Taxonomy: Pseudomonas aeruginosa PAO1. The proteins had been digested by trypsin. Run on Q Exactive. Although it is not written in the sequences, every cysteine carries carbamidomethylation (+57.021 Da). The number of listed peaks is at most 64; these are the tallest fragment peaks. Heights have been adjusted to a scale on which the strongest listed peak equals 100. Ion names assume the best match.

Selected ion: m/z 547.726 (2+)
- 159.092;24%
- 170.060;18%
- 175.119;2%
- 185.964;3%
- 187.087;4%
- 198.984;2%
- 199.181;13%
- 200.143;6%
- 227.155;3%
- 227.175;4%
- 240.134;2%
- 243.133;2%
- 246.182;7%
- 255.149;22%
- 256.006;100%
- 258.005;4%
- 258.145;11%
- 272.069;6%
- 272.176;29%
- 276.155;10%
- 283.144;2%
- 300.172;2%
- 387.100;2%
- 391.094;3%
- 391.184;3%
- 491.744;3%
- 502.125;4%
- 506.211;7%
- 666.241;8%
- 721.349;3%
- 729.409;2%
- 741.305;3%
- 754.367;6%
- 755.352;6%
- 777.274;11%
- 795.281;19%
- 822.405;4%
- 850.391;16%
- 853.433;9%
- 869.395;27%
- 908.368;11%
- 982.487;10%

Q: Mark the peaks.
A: y2 at 276.16 | y3 at 391.18 | y4 at 506.21 | y5 at 666.24 | y6 at 795.28 | y7 at 908.37 | b2 at 300.17 | y2-18 at 258.15 | y6-18 at 777.27 | a2 at 272.18 | CDD internal at 391.09 | imm W at 159.09

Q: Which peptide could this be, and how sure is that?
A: WIECDDEK - 99%

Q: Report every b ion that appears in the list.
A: b2.

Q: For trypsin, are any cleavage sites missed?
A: No.

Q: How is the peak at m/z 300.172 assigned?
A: m/z 300.172 is labelled b2, which refers to the first 2 residues (WI), charge 1+.